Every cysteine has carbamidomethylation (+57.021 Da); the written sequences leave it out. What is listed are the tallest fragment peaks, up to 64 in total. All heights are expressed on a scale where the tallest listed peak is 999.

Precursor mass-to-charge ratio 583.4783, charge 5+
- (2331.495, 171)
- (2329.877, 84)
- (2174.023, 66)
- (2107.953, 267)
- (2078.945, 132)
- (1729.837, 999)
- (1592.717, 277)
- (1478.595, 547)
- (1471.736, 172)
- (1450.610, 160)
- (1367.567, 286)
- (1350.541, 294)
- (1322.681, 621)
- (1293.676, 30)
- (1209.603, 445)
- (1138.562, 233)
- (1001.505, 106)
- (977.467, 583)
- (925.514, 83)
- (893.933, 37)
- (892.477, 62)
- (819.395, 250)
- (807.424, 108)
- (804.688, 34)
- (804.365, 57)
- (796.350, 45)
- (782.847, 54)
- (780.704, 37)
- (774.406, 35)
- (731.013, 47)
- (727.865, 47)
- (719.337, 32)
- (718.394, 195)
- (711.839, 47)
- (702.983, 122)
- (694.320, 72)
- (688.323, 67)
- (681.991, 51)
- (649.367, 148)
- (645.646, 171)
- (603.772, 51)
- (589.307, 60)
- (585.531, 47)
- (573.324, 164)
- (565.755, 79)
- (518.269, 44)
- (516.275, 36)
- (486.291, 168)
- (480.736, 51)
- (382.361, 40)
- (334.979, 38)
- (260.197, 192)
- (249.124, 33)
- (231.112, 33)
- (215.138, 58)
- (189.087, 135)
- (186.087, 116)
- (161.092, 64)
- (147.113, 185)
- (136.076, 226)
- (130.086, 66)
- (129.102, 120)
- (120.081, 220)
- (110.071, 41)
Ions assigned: nothing assigned
Top hit: no peptide assigned
Measured neutral mass: 2912.355 Da

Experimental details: organism=Homo sapiens. Experimental condition: strain: Jurkat T cells with Raji B cells; material: cell lysate; extract: Strep-Tactin affinity purification of PD-1 complexes. Enzyme: trypsin. Measurements were performed with Orbitrap Fusion Lumos as the instrument. Where isotope peaks gave a fragment's charge, it was converted to its singly charged m/z.